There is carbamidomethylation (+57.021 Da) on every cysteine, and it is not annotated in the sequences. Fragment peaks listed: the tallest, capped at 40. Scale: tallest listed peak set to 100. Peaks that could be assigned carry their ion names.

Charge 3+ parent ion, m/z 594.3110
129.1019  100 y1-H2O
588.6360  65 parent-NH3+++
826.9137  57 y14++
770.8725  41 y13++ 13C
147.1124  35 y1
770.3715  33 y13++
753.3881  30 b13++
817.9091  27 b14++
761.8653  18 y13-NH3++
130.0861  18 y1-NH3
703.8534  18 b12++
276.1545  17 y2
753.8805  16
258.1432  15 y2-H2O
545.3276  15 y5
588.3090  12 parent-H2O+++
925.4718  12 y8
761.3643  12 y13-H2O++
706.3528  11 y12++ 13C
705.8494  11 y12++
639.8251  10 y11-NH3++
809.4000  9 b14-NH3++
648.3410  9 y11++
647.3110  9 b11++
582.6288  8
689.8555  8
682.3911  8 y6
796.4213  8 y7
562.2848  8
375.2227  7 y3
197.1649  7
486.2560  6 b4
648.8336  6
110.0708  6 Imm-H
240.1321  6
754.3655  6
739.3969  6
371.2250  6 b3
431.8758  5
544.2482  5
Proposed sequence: KLEDQNKENHGLVEK
Conf.: very high, 99%
Mods: none
Intensity explained: 88%
Backbone bonds with an ion: 12 of 14
Residues the ladder does not order: Q5-K7

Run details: The specimen is from Homo sapiens. The sample was digested using trypsin. Fragmentation was done with HCD.